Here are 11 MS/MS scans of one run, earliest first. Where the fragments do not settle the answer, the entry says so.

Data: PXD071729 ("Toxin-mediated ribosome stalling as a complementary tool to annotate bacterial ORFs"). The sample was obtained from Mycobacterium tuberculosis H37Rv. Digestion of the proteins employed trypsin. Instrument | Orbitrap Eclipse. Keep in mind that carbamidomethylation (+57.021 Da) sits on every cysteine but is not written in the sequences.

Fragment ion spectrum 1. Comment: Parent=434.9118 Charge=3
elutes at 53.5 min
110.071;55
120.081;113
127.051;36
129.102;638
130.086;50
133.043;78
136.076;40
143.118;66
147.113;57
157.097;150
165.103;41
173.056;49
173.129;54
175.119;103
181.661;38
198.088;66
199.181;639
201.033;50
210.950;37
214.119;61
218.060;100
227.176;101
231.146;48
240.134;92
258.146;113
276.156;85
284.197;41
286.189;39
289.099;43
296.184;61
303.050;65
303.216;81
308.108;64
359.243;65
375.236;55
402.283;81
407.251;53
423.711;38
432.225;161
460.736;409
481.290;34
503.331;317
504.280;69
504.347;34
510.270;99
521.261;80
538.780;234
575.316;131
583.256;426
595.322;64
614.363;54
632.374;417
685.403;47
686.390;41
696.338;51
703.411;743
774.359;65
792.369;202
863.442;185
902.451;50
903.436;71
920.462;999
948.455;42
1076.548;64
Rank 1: LLGVGCAETVRK 0.99
Matched intensity: 70% | Bond coverage: 11 of 11 | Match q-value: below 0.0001 | Neutral mass: 1301.714 Da | Order not shown by the fragments: none
Annotated peaks:
147.113,y(1)
303.216,y(2)
402.283,y(3)
503.331,y(4)
632.374,y(5)
703.411,y(6)
863.442,y(7)
432.225,y(7)++
920.462,y(8)
460.736,y(8)++
510.270,y(9)++
1076.548,y(10)
538.780,y(10)++
595.322,y(11)++
227.176,b(2)
284.197,b(3)
129.102,y(1)-H2O
130.086,y(1)-NH3
286.189,y(2)-NH3
614.363,y(5)-H2O
685.403,y(6)-H2O
686.390,y(6)-NH3
423.711,y(7)-NH3++
902.451,y(8)-H2O
903.436,y(8)-NH3
199.181,a(2)
157.097,int(GV)
214.119,int(GVG)
218.060,int(GC)
289.099,int(GCA)
133.043,immonium C(cam)

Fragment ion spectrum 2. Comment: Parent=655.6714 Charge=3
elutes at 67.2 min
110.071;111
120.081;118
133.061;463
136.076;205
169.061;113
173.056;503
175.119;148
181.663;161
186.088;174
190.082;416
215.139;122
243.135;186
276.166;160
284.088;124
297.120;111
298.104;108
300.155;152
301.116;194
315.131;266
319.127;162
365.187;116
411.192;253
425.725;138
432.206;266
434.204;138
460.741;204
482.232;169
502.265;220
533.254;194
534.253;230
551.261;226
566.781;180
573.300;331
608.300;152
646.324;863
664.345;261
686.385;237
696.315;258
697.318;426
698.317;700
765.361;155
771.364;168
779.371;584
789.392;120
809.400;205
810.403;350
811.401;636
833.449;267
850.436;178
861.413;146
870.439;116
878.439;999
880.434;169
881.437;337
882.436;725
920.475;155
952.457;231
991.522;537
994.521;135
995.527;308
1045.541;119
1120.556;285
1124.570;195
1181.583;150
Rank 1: LLAHYHANPDFIAPETR 0.90
Matched intensity: 15% | Bond coverage: 7 of 16 | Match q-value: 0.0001 | Neutral mass: 1963.992 Da | Order not shown by the fragments: L1-N8, P9-D10, P14-E15
Annotated peaks:
175.119,y(1)
276.166,y(2)
502.265,y(4)
573.300,y(5)
686.385,y(6)
833.449,y(7)
1045.541,y(9)
920.475,b(8)
460.741,b(8)++
566.781,b(10)++
861.413,y(15)-NH3++
110.071,immonium H
120.081,immonium F
136.076,immonium Y
Probably co-isolated: QGELALYTPCR/2 at m/z 654.33, with b(2) 186.088, b(3) 315.131, y(3) 432.206, y(4) 533.254, y(5) 696.315, y(6) 809.400, y(7) 880.434

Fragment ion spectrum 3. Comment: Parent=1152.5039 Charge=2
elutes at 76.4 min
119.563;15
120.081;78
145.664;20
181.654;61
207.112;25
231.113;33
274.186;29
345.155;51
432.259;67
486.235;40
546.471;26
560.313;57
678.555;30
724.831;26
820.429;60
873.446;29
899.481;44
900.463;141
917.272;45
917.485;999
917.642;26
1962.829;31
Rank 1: AGFSFTSCNDQGDPPYQGTVR 0.90
Matched intensity: 81% | Bond coverage: 5 of 20 | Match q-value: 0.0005 | Neutral mass: 2302.993 Da | Order not shown by the fragments: A1-D13, P15-Y16, G18-T19, V20-R21
Annotated peaks:
274.186,y(2)
432.259,y(4)
560.313,y(5)
820.429,y(7)
917.485,y(8)
899.481,y(8)-H2O
900.463,y(8)-NH3
345.155,b(4)-H2O
486.235,int(PPYQ)
120.081,immonium F

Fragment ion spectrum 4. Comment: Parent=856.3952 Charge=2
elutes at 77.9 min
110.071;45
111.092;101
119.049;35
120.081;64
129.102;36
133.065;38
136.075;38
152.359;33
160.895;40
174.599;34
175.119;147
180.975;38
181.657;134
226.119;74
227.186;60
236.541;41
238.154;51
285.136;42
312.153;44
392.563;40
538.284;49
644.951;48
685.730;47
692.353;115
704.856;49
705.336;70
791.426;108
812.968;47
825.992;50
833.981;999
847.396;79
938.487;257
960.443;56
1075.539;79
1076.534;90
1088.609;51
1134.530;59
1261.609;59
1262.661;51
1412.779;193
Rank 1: STDFGEHFVNFQGAR 0.90
Matched intensity: 30% | Bond coverage: 6 of 14 | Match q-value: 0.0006 | Neutral mass: 1710.776 Da | Order not shown by the fragments: S1-F4, G5-E6, N10-A14
Annotated peaks:
175.119,y(1)
692.353,y(6)
791.426,y(7)
938.487,y(8)
1075.539,y(9)
538.284,y(9)++
1261.609,y(11)
847.396,precursor-H2O++
110.071,immonium H
120.081,immonium F
1076.534,y(9) iso1

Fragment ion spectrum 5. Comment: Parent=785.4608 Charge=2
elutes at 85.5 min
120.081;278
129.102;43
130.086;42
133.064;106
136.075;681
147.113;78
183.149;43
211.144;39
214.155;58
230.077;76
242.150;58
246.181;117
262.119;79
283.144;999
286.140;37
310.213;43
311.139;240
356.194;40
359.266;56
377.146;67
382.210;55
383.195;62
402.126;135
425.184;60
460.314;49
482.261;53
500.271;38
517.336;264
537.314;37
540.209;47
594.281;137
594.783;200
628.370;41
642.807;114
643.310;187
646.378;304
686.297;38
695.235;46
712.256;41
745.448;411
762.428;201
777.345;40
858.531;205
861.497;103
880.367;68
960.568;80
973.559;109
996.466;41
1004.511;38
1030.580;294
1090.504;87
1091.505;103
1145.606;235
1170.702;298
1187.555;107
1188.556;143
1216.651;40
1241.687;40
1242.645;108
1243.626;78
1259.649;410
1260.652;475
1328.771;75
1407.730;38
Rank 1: QLSAPLVVPQPPAPR 0.90
Matched intensity: 12% | Bond coverage: 6 of 14 | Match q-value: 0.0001 | Neutral mass: 1568.907 Da | Order not shown by the fragments: Q1-L2, S3-A4, P5-L6, P9-Q10, P11-R15
Annotated peaks:
537.314,y(5)
762.428,y(7)
861.497,y(8)
960.568,y(9)
1170.702,y(11)
1328.771,y(13)
242.150,b(2)
382.210,b(4)-H2O
383.195,b(4)-NH3
214.155,a(2)
Probably co-isolated: YFNDGDIVEGTIVK/2 at m/z 785.39, with y(1) 147.113, y(2) 246.181, b(2) 311.139, y(3) 359.266, b(3) 425.184, y(4) 460.314, y(5) 517.336, b(4) 540.209, y(6) 646.378, b(6) 712.256, y(7) 745.448, y(8) 858.531, y(9) 973.559, y(10) 1030.580, y(11) 1145.606, y(12) 1259.649

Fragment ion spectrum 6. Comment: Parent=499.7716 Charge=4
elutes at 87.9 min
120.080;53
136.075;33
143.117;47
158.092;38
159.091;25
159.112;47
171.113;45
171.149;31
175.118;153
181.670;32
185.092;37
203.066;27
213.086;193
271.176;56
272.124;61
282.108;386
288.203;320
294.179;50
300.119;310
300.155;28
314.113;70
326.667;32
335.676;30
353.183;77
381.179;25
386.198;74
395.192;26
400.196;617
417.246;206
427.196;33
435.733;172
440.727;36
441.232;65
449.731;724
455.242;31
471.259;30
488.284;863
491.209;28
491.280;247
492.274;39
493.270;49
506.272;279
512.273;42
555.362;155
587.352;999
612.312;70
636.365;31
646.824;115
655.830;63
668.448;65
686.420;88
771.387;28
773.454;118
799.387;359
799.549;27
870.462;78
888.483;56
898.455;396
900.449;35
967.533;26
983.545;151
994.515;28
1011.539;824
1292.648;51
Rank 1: RFHATGEVLPDSVVAELR 0.99
Matched intensity: 85% | Bond coverage: 14 of 17 | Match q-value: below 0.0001 | Neutral mass: 1995.057 Da | Order not shown by the fragments: R1-H3, T5-G6
Annotated peaks:
175.118,y(1)
288.203,y(2)
417.246,y(3)
488.284,y(4)
587.352,y(5)
294.179,y(5)++
686.420,y(6)
773.454,y(7)
888.483,y(8)
493.270,y(9)++
441.232,b(3)
512.273,b(4)
335.676,b(6)++
799.387,b(7)
400.196,b(7)++
898.455,b(8)
449.731,b(8)++
300.155,b(8)+++
1011.539,b(9)
506.272,b(9)++
612.312,b(11)++
655.830,b(12)++
158.092,y(1)-NH3
271.176,y(2)-NH3
471.259,y(4)-NH3
870.462,y(8)-H2O
326.667,b(6)-H2O++
440.727,b(8)-H2O++
994.515,b(9)-NH3
1292.648,b(12)-H2O
646.824,b(12)-H2O++
771.387,a(7)
983.545,a(9)
143.117,int(VA-CO)
171.113,int(VA)
185.092,int(PD-CO)
203.066,int(DS)
213.086,int(PD)
282.108,int(PDS-H2O)
300.119,int(PDS)
120.080,immonium F

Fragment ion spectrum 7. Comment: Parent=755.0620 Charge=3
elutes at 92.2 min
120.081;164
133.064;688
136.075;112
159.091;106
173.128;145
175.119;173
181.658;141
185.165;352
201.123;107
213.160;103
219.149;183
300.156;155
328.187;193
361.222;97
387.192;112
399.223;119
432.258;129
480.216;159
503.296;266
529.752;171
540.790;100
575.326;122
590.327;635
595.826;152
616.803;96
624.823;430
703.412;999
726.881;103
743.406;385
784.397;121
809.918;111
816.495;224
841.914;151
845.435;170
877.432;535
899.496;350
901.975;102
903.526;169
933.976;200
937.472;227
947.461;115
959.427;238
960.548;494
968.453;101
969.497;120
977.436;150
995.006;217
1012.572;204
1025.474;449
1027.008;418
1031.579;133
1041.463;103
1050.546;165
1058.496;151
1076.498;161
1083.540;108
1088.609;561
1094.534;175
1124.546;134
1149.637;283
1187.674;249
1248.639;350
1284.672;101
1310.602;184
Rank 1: FVNGGSAQESVVGAGSIISAASVR 0.99
Matched intensity: 39% | Bond coverage: 13 of 23 | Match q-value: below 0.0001 | Neutral mass: 2262.164 Da | Order not shown by the fragments: F1-S10, S22-V23
Annotated peaks:
175.119,y(1)
361.222,y(3)
432.258,y(4)
503.296,y(5)
590.327,y(6)
703.412,y(7)
816.495,y(8)
903.526,y(9)
960.548,y(10)
1031.579,y(11)
1088.609,y(12)
1187.674,y(13)
977.436,b(10)
1076.498,b(11)
743.406,y(16)-NH3++
959.427,b(10)-H2O
1058.496,b(11)-H2O
219.149,a(2)
120.081,immonium F
Probably co-isolated: VLDALADDM(+15.99)GVHLGVPTVEAAR/3 at m/z 755.72, with b(2) 213.160, b(3) 328.187, b(4) 399.223, y(9) 899.496, y(11) 1149.637

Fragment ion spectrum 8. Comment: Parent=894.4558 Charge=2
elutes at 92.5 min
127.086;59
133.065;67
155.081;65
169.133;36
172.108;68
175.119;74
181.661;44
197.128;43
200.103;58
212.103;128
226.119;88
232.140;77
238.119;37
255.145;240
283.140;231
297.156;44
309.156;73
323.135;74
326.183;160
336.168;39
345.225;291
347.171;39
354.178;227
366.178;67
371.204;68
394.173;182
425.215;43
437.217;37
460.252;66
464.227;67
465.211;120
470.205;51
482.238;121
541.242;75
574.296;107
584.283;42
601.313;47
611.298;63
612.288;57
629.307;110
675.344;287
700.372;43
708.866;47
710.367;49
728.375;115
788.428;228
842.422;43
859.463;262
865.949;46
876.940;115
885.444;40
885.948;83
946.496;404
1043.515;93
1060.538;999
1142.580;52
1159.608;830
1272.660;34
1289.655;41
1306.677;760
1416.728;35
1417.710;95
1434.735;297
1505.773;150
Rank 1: GPGAAQFVNSALTNDLGR 0.99
Matched intensity: 87% | Bond coverage: 17 of 17 | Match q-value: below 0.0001 | Neutral mass: 1786.897 Da | Order not shown by the fragments: none
Annotated peaks:
175.119,y(1)
232.140,y(2)
345.225,y(3)
460.252,y(4)
574.296,y(5)
675.344,y(6)
788.428,y(7)
859.463,y(8)
946.496,y(9)
1060.538,y(10)
1159.608,y(11)
1306.677,y(12)
1434.735,y(13)
1505.773,y(14)
865.949,y(17)++
155.081,b(2)
212.103,b(3)
283.140,b(4)
354.178,b(5)
482.238,b(6)
629.307,b(7)
728.375,b(8)
842.422,b(9)
1043.515,y(10)-NH3
1142.580,y(11)-NH3
1289.655,y(12)-NH3
1416.728,y(13)-H2O
1417.710,y(13)-NH3
708.866,y(13)-H2O++
336.168,b(5)-H2O
464.227,b(6)-H2O
465.211,b(6)-NH3
611.298,b(7)-H2O
710.367,b(8)-H2O
127.086,a(2)
255.145,a(4)
326.183,a(5)
601.313,a(7)
885.444,precursor-H2O++
885.948,precursor-NH3++
172.108,int(AQ-CO)
200.103,int(AQ)
226.119,int(PGA)
297.156,int(PGAA)
347.171,int(AQF)
425.215,int(PGAAQ)

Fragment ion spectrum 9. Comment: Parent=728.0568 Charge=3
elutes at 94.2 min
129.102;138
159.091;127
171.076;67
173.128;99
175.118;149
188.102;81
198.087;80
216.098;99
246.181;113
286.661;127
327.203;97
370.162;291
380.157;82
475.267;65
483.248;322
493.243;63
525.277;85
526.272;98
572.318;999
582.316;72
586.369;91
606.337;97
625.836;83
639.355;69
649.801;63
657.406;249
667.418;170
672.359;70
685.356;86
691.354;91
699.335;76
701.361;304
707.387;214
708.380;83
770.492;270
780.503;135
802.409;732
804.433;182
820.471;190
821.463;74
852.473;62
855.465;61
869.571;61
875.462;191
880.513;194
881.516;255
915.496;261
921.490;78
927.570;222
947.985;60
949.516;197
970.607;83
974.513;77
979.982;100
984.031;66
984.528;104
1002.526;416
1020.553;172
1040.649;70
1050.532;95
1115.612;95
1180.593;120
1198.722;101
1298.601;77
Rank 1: QSPTKPIWELSLTEPGSGVR 0.99
Matched intensity: 45% | Bond coverage: 10 of 19 | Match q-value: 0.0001 | Neutral mass: 2181.149 Da | Order not shown by the fragments: Q1-S2, P3-P6, I7-E9, G16-V19
Annotated peaks:
175.118,y(1)
475.267,y(5)
572.318,y(6)
286.661,y(6)++
701.361,y(7)
802.409,y(8)
915.496,y(9)
1002.526,y(10)
1115.612,y(11)
984.031,y(18)++
216.098,b(2)
639.355,b(6)
984.528,y(10)-H2O
493.243,y(10)-NH3++
198.087,b(2)-H2O
525.277,b(5)-NH3
921.490,b(8)-NH3
1050.532,b(9)-NH3
582.316,b(10)-NH3++
625.836,b(11)-NH3++
188.102,a(2)
327.203,int(PTK)
526.272,int(PIWE)
159.091,immonium W
Probably co-isolated: EQGTIFLGGPPLVK/2 at m/z 728.42, with y(2) 246.181, y(7) 667.418, y(8) 780.503, y(9) 927.570, y(10) 1040.649, y(12) 1198.722

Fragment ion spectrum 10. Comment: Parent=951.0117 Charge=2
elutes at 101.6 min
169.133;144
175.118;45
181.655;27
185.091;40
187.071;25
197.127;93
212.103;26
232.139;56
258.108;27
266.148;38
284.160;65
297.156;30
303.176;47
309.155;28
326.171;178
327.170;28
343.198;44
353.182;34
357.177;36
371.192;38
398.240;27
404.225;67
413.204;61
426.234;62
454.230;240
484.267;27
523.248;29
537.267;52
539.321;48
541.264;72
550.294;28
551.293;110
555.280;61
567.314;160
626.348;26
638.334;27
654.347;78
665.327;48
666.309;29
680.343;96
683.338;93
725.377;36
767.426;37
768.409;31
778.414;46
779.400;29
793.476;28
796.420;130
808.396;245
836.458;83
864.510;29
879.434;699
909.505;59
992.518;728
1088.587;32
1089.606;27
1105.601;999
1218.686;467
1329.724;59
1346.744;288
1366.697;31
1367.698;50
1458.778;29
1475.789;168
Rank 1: AASPVEQIIIAQEFTAGR 0.99
Matched intensity: 88% | Bond coverage: 15 of 17 | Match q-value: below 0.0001 | Neutral mass: 1900.009 Da | Order not shown by the fragments: A1-S3
Annotated peaks:
175.118,y(1)
232.139,y(2)
303.176,y(3)
404.225,y(4)
551.293,y(5)
680.343,y(6)
808.396,y(7)
879.434,y(8)
992.518,y(9)
1105.601,y(10)
1218.686,y(11)
1346.744,y(12)
1475.789,y(13)
836.458,y(15)++
327.170,b(4)
426.234,b(5)
555.280,b(6)
683.338,b(7)
796.420,b(8)
909.505,b(9)
1329.724,y(12)-NH3
212.103,b(3)-H2O
309.155,b(4)-H2O
537.267,b(6)-H2O
665.327,b(7)-H2O
666.309,b(7)-NH3
778.414,b(8)-H2O
779.400,b(8)-NH3
398.240,a(5)
169.133,int(PV-CO)
185.091,int(SP)
197.127,int(PV)
258.108,int(EQ)
266.148,int(SPV-H2O)
284.160,int(SPV)
326.171,int(PVE)
353.182,int(EQI-H2O)
357.177,int(VEQ)
371.192,int(EQI)
413.204,int(SPVE)
454.230,int(PVEQ)
567.314,int(PVEQI)

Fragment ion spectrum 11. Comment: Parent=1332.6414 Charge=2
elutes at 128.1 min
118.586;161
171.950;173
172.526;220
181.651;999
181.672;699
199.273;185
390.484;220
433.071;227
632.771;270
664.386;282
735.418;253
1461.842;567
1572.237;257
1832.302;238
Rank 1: AIAADGGCDADDAPAFVAAAVAAFALSR 0.60
Neutral mass: 2663.268 Da
Annotated peaks:
664.386,y(6)
735.418,y(7)
1461.842,y(15)